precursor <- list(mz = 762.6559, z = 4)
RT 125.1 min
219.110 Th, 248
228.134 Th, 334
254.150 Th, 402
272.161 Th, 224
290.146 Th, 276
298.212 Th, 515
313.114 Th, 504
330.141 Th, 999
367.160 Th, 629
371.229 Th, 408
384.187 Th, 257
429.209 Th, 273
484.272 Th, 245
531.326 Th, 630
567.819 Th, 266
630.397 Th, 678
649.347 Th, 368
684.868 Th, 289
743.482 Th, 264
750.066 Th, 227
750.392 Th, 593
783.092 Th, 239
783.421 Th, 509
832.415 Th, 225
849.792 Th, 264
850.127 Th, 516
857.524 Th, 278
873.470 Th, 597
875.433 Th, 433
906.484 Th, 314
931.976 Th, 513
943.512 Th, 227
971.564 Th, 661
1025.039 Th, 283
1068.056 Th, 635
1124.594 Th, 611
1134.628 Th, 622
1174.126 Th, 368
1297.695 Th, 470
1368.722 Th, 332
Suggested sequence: SNQVASLVISK[Carboxymethyl]LSYMAYYNNLVLKDR (70%)
Peak identities:
219.110 Th, 248 unknown
228.134 Th, 334 int QV
254.150 Th, 402 int ASL-H2O
272.161 Th, 224 int ASL
290.146 Th, 276 y2
298.212 Th, 515 unknown
313.114 Th, 504 b3-NH3
330.141 Th, 999 b3
367.160 Th, 629 unknown
371.229 Th, 408 int VASL
384.187 Th, 257 unknown
429.209 Th, 273 b4
484.272 Th, 245 unknown
531.326 Th, 630 y4
567.819 Th, 266 y9²⁺
630.397 Th, 678 y5
649.347 Th, 368 y10²⁺
684.868 Th, 289 y11²⁺
743.482 Th, 264 y6
750.066 Th, 227 unknown
750.392 Th, 593 y12²⁺
783.092 Th, 239 unknown
783.421 Th, 509 y19³⁺
832.415 Th, 225 unknown
849.792 Th, 264 unknown
850.127 Th, 516 y21³⁺
857.524 Th, 278 y7
873.470 Th, 597 unknown
875.433 Th, 433 y14²⁺
906.484 Th, 314 unknown
931.976 Th, 513 y15²⁺
943.512 Th, 227 unknown
971.564 Th, 661 y8
1025.039 Th, 283 y16²⁺
1068.056 Th, 635 unknown
1124.594 Th, 611 unknown
1134.628 Th, 622 y9
1174.126 Th, 368 unknown
1297.695 Th, 470 y10
1368.722 Th, 332 y11

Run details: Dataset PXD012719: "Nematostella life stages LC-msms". The specimen is from Nematostella vectensis. For digestion, trypsin was used. Instrument: Q Exactive, HCD.